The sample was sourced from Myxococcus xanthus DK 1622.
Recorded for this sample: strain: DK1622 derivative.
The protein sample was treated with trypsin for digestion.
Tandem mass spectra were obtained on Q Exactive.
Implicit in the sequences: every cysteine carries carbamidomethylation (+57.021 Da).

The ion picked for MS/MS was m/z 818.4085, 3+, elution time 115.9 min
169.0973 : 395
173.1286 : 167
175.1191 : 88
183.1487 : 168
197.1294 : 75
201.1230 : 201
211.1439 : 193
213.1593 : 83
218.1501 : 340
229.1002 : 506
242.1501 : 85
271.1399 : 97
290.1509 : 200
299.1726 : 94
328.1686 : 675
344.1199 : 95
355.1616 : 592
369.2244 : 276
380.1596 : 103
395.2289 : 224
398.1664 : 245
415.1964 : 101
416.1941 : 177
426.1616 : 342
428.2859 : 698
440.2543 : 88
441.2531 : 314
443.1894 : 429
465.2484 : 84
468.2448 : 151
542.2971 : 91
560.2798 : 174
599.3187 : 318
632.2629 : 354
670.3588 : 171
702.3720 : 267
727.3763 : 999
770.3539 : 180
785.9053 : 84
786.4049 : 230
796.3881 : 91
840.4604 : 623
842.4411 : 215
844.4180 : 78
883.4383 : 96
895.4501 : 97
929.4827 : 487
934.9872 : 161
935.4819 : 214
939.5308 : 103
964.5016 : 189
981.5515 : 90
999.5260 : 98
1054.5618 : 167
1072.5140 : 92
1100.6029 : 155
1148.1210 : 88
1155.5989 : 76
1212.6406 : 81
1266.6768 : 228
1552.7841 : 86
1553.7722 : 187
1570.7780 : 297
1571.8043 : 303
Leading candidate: GDGNVPMVLPGFNTDVLGAGFTFK - near certain
Monoisotopic mass: 2452.2097 Da
Precursor mass error: -2.4 ppm
Share of listed intensity explained: 46%
Bonds covered: 13 of 23
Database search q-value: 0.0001
Protein: Semialdehyde dehydrogenase family protein (MXAN_2560, Q1D994)
Location: 102-125
Species: Myxococcus xanthus
Neutral mass: 2452.204 Da
Assignments: 395.23 is y3 +TFK | 542.30 is y4 +F | 599.32 is y5 +G | 670.36 is y6 +A | 727.38 is y7 +G | 840.46 is y8 +L | 939.53 is y9 +V | 1054.56 is y10 +D | 1155.60 is y11 +T | 1570.78 is y15 | 785.91 is y15²⁺ | 842.44 is y16²⁺ +L | 344.12 is b4 | 443.19 is b5 +V | 770.35 is b8 +PMV | 883.44 is b9 +L | 1552.78 is y15-H2O | 1553.77 is y15-NH3 | 426.16 is b5-NH3 | 415.20 is a5 | 242.15 is internal LGA | 271.14 is internal GNV | 299.17 is internal LGAG | 328.17 is internal VPM | 416.19 is internal PGFN | 441.25 is internal PMVL | 632.26 is internal PGFNTD